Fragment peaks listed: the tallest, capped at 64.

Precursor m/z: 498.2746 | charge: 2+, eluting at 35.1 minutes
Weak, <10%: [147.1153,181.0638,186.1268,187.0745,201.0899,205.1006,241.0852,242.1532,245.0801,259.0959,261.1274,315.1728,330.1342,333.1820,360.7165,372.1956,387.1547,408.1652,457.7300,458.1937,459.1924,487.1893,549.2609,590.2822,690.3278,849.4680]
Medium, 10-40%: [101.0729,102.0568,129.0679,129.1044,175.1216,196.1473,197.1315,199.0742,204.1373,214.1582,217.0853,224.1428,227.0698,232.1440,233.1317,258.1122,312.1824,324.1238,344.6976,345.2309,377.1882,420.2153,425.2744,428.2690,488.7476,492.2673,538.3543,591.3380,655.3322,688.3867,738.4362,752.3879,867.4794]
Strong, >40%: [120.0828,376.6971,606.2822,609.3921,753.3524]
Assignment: GAEEAILHR (0.99)
Mods: none
Formula: C42H70N14O14
Explained intensity: 23%
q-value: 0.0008
Protein's organism: Brochothrix thermosphacta
Observed mass: 994.535 Da
Termini: one end was not made by the enzyme
Peak identities: 101.0729 is a2+, 102.0568 is imm(E), 129.0679 is b2+, 175.1216 is y1+, 258.1122 is b3+, 312.1824 is y2+, 330.1342 is int(AEE), 360.7165 is y6-H2O++, 387.1547 is b4+, 458.1937 is b5+, 538.3543 is y4+, 609.3921 is y5+, 738.4362 is y6+, 849.4680 is y7-H2O+, 867.4794 is y7+

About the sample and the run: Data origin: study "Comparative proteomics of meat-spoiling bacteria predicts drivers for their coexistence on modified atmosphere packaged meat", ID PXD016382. Experimental condition: material: bacterial cells; medium: meat simulation medium; time: exponential growth phase. The peptides result from digestion with trypsin. Fragmentation: HCD; instrument: Q Exactive HF-X.